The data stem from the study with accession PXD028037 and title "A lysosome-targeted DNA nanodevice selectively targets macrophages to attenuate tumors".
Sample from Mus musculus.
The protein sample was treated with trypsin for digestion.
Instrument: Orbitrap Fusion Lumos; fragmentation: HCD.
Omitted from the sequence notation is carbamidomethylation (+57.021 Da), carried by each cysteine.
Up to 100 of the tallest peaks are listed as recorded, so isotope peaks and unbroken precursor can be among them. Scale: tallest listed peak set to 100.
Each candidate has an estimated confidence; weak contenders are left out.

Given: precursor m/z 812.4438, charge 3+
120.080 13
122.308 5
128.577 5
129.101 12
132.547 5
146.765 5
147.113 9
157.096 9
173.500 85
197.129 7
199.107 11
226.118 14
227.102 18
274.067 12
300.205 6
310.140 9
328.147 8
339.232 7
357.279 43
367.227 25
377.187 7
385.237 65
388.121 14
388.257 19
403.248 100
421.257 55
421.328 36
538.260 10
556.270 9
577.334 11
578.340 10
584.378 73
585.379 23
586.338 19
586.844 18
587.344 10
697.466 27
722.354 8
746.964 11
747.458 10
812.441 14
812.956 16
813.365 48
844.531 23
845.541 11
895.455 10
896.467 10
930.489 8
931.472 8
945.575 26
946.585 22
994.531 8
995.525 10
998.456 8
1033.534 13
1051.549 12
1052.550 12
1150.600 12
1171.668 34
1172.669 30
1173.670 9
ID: AGPAGTTPELVGVNPETFLPVLQK
Confidence in the match: 99%
Not ruled out: none close
Calculated mass: 2434.3108 Da | Explained intensity: 42% | Cleavages seen: 13 of 23 | Species: Mus musculus | Neutral mass: 2434.310 Da | Order not fixed by the main ion series: A1-P3, A4-T7, P8-L10, P15-E16, P20-V21, L22-Q23
Peak labels: 584.378 y5; 1171.668 y10; 1172.669 y10+i; 697.466 y6; 945.575 y8; 585.379 y5+i; 844.531 y7; 946.585 y8+i; 388.257 y3; 586.338 y10^2; 586.844 y10^2+i; 812.441 precursor^3; 226.118 b3; 1033.534 b12-H2O; 120.080 immonium F; 129.101 y1-H2O; 1052.550 b12+i; 1051.549 b12; 1150.600 b13; 577.334 y10-H2O^2; 845.541 y7+i; 895.455 b10; 538.260 b7-H2O; 587.344 y10^2+2i; 147.113 y1; 1173.670 y10+2i; 556.270 b7; 994.531 b11